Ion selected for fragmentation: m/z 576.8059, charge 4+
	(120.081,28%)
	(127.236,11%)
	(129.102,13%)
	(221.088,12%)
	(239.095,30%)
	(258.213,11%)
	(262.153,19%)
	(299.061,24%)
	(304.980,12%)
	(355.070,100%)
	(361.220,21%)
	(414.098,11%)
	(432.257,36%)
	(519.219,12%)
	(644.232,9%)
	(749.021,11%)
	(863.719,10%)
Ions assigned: y2 262.153 | y3 361.220 | y4 432.257 | b4 519.219 | imm(F) 120.081
Match: KNEM[+15.9949]INNFIKPGLEDLAVSR, 60%

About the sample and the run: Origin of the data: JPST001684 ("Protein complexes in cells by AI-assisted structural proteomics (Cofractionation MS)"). The sample was prepared from Bacillus subtilis subsp. subtilis str. 168. The sample: strain: 168. Proteins were cut into peptides with trypsin. Spectrometer: Q Exactive.